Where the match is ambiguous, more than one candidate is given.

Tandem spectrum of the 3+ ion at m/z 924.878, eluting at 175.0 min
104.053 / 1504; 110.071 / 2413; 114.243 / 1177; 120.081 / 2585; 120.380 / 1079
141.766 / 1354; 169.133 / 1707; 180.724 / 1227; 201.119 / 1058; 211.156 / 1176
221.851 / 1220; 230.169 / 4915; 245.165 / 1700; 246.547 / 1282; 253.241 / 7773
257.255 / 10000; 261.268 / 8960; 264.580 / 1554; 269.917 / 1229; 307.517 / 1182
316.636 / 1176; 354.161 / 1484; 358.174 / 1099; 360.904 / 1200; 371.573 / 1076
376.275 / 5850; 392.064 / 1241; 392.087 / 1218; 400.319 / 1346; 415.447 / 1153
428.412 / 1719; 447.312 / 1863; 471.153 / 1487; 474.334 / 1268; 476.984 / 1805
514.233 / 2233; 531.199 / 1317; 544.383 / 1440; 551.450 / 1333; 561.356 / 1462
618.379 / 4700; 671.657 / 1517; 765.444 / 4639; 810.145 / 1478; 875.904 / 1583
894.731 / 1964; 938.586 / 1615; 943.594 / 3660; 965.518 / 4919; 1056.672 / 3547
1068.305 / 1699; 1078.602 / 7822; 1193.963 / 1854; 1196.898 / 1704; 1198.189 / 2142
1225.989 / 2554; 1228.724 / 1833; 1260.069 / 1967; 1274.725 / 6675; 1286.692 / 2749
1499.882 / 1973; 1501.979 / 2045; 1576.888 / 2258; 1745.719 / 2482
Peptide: (+229.16)-VK(+229.16)EQLLQSNPVLEAFGNAK(+229.16) - almost certain
Theoretical neutral mass: 2771.6154 Da
Intensity explained: 33%
Bond coverage: 10 of 18
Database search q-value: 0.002
Protein match: Myosin I (MGAL_10B086780, A0A8B6BF42)
Location: 138-156
Organism: Mytilus galloprovincialis
Observed mass: 2771.612 Da
Peak labels: y1 = 376.275, y2 = 447.312, y3 = 561.356, y4 = 618.379, y5 = 765.444, y7 = 965.518, y8 = 1078.602, y10 = 1274.725, b4 = 943.594, b5 = 1056.672, imm F = 120.081, cleaved tag = 230.169

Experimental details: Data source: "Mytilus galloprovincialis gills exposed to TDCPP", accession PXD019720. Material from Mytilus galloprovincialis was analysed. Sample details: run type: fraction series; material: gills; mixed conditions: control, solvent control (acetone) and TDCPP 10 µg/L at 7 and 28 days; extract: high pH reversed-phase peptide fraction; fraction: fraction 7. Digestion protease: trypsin. Acquisition was done on LTQ Orbitrap Elite.